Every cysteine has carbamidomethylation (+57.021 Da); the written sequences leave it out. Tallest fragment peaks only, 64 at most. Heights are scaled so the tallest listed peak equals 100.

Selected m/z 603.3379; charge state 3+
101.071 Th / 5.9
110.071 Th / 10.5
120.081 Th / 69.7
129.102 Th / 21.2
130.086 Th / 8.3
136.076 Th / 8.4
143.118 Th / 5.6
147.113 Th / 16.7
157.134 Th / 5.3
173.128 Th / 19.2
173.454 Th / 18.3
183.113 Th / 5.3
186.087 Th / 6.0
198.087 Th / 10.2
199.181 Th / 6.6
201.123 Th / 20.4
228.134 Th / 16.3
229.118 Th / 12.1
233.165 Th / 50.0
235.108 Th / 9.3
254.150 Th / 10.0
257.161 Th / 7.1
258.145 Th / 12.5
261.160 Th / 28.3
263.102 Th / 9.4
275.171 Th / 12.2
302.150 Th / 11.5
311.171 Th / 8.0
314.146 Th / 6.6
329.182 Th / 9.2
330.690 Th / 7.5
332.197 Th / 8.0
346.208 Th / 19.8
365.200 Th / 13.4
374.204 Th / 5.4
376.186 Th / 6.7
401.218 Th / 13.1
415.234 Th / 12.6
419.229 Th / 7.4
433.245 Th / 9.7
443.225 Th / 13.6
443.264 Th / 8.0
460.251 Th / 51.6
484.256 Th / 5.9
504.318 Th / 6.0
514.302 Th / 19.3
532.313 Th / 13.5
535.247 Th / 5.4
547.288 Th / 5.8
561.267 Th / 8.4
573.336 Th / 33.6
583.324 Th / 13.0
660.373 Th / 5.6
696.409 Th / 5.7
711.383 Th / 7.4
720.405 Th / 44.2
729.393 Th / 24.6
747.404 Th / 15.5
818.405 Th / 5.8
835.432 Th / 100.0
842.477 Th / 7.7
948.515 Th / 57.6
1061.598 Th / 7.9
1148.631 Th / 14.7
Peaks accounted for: 147.113 [y1 +K] | 275.171 [y2 +Q] | 346.208 [y3 +A] | 460.251 [y4 +N] | 573.336 [y5 +I] | 720.405 [y6 +F] | 835.432 [y7 +D] | 948.515 [y8 +L] | 1061.598 [y9 +L] | 1148.631 [y10 +S] | 261.160 [b2 +IF] | 332.197 [b3 +A] | 433.245 [b4 +T] | 532.313 [b5 +V] | 660.373 [b6 +Q] | 747.404 [b7 +S] | 129.102 [y1-18] | 130.086 [y1-17] | 257.161 [y2-18] | 258.145 [y2-17] | 329.182 [y3-17] | 443.225 [y4-17] | 818.405 [y7-17] | 415.234 [b4-18] | 514.302 [b5-18] | 729.393 [b7-18] | 842.477 [b8-18] | 233.165 [a2] | 504.318 [a5] | 173.128 [TV-28 internal] | 183.113 [TV-18 internal] | 186.087 [NA internal] | 201.123 [TV internal] | 228.134 [VQ internal] | 229.118 [LD internal] | 235.108 [DF-28 internal] | 263.102 [DF internal] | 314.146 [NAQ internal] | 376.186 [LDF internal] | 419.229 [FATV internal] | 101.071 [imm. Q] | 120.081 [imm. F]
First choice: IFATVQSLLDFINAQK 0.99
Elemental formula: C84H134N20O24 | Calculated mass: 1806.9880 Da | Protein: Acyl carrier protein (SMUL_2937, A0AA86AR28) | Residues: 68-83 | Species: Sulfurospirillum multivorans | Residues whose order the peaks leave open: I1-F2

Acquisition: Species listed for the study: Sulfurospirillum multivorans and Sulfurospirillum cavolei NBRC 109482. Protease used: trypsin. MS instrument: Orbitrap Fusion | fragmentation: HCD.